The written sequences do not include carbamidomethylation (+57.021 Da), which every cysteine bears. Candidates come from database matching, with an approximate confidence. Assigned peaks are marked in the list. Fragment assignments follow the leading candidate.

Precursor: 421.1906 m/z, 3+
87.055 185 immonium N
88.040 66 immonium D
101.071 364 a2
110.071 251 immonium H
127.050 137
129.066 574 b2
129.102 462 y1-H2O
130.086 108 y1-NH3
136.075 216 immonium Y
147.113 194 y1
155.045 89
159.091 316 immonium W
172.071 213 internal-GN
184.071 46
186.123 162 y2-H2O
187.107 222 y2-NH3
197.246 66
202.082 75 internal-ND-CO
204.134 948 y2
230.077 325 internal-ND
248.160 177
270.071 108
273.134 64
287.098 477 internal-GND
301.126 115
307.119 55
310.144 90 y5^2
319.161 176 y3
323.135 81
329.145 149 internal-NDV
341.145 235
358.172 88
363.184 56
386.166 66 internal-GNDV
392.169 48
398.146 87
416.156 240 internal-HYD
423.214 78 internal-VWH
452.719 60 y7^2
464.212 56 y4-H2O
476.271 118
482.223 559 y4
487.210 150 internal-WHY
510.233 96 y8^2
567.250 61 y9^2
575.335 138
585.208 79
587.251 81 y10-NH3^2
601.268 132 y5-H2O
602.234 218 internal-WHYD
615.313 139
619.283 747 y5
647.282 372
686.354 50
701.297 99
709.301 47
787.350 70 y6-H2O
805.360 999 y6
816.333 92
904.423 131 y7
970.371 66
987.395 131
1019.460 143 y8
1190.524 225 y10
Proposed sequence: AGNDVWHYDGK [high]
Chemical formula: C56H76N16O18
Mass error: -1.9 ppm
Bond coverage: 10 of 10
Measured neutral mass: 1260.550 Da
Probable co-eluting peptide: KPLM(+15.99)EAVLDTK (3+, m/z 420.90): 248.160 y2, 363.184 y3, 476.271 y4, 615.313 b5, 686.354 b6

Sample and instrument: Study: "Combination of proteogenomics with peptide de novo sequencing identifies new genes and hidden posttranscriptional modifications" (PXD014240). The sample was obtained from Sordaria macrospora. Experimental condition: strain: R19027 (wild type); genotype: wild type; genome: PRJNA391581; material: mycelium; time: 7 days; medium: BMM liquid medium; method: trypsin digestion, pH 8. The protease used was trypsin.